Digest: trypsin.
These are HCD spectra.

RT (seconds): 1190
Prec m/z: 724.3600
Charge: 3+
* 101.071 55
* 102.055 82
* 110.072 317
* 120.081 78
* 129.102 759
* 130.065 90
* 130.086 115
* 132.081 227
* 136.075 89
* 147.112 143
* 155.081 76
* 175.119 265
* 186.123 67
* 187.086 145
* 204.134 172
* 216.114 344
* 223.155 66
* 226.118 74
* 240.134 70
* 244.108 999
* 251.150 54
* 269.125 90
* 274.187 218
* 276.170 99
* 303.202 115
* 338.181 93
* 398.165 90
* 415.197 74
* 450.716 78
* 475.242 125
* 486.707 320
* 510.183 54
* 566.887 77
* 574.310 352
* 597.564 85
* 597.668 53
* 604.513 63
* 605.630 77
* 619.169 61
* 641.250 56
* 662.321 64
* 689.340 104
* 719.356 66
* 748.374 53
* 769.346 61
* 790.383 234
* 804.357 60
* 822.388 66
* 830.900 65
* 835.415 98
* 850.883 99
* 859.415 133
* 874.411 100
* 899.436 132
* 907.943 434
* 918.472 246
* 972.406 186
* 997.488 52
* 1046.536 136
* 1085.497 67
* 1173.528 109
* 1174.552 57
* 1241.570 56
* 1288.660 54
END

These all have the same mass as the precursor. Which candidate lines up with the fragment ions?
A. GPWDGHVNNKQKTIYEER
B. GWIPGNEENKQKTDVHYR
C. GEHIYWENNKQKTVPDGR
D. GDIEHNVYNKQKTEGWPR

B. Matched b and y fragment ions: 2 for A, 13 for B, 1 for C and 1 for D.

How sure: 99%
Ion assignments: 101.071 immonium Q; 102.055 immonium E; 110.072 immonium H; 136.075 immonium Y; 155.081 int. PG; 175.119 y1; 216.114 a2; 244.108 b2; 269.125 int. PGN; 338.181 y2; 398.165 int. PGNE; 475.242 y3; 574.310 y4; 605.630 y15+++; 641.250 int. PGNEEN; 689.340 y5; 790.383 y6; 822.388 y13-NH3++; 830.900 y13++; 859.415 y14++; 899.436 y15-NH3++; 907.943 y15++; 918.472 y7; 1046.536 y8; 1288.660 y10